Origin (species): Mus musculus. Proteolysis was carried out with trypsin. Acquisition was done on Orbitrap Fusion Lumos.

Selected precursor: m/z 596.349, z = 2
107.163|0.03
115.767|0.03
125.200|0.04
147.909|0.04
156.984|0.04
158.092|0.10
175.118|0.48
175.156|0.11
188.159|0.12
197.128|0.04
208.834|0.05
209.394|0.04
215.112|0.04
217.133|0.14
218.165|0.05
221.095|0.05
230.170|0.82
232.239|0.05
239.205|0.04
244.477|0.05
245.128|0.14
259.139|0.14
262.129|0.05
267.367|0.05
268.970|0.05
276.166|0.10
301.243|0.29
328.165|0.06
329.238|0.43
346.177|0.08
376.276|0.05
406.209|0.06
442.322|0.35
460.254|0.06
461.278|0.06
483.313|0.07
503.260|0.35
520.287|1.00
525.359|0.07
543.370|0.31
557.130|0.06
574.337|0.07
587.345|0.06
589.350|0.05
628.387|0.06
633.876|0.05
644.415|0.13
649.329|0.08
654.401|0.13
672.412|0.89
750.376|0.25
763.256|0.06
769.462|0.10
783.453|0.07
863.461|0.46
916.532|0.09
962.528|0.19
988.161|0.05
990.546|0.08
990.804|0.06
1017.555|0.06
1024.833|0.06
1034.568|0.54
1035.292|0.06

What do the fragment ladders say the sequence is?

The precursor, m/z 596.349 with charge state 2+, has neutral mass 1190.683 Da.

y series, read from the C-terminus, beginning at water plus a proton (19.018):
y1 175.118: +156.100 = R
y2 276.166: +101.048 = T
y4 520.287: +244.121 = a mass that would fit F + P, or L/I + M
y5 649.329: +129.042 = E
y6 750.376: +101.047 = T
y7 863.461: +113.085 = L/I
Subtract the last y ion from the whole peptide (MH+): 328.23 = V with the terminal +229.16

b ions, from the N-terminus, starting at a proton (1.007):
b1 329.238: +328.231 = V with the terminal +229.16
b2 442.322: +113.084 = L/I
b3 543.370: +101.048 = T
b4 672.412: +129.042 = E
b5 769.462: +97.050 = P
b6 916.532: +147.070 = F
Mass difference, last b ion to MH+ minus H2O: 257.15 = a mass that would fit R + T

Peptide: [TMT6plex]-VITEPFTR | calculated mass: 1190.686 Da. The mass differences alone cannot distinguish L from I.

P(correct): 99%
Annotated peaks: 158.092 = y1-NH3, 175.118 = y1, 217.133 = internal PF-CO, 230.170 = tag ion, 245.128 = internal PF, 259.139 = y2-NH3, 276.166 = y2, 301.243 = a1, 328.165 = internal PFT-H2O, 329.238 = b1, 346.177 = internal PFT, 406.209 = y3-NH3, 442.322 = b2, 503.260 = y4-NH3, 520.287 = y4, 525.359 = b3-H2O, 543.370 = b3, 587.345 = p-H2O++, 644.415 = a4, 649.329 = y5, 654.401 = b4-H2O, 672.412 = b4, 750.376 = y6, 769.462 = b5, 863.461 = y7, 916.532 = b6